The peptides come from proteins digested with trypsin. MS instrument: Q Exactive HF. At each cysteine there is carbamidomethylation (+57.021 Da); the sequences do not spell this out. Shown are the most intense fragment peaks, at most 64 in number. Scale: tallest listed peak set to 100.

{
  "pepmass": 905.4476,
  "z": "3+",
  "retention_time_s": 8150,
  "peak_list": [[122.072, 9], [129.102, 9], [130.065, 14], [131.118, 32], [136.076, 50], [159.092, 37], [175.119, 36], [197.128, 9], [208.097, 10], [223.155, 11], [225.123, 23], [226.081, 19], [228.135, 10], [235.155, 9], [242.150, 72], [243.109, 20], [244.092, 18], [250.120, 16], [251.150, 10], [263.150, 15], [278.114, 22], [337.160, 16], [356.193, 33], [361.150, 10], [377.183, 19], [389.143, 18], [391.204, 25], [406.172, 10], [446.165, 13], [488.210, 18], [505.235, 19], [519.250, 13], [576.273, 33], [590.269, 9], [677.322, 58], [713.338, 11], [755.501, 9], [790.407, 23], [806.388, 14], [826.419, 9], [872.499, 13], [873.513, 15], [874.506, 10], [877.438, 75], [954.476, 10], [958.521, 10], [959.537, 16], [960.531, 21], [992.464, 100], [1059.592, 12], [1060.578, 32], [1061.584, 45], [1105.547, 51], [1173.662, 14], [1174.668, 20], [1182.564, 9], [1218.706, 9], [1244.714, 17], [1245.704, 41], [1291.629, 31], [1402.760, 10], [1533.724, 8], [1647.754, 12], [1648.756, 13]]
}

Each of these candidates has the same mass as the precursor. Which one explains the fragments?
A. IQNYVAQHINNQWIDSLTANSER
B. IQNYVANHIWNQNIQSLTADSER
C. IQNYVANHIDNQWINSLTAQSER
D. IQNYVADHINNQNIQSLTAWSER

IQNYVAQHINNQWIDSLTANSER, option A.

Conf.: 0.99
Labelled peaks:
ion	m/z
y1	175.12
y4	505.24
y5	576.27
y6	677.32
y7	790.41
y8	877.44
y9	992.46
y10	1105.55
y11	1291.63
y13	1533.72
y14	1647.75
b2	242.15
b3	356.19
b4	519.25
b8	954.48
y4-NH3	488.21
b2-NH3	225.12
HI-CO internal	223.16
IN internal	228.14
QN internal	243.11
NY-CO internal	250.12
HI internal	251.15
NY internal	278.11
AQH internal	337.16
NYV internal	377.18
QNY internal	406.17
imm Y	136.08
imm W	159.09
y14 M+1	1648.76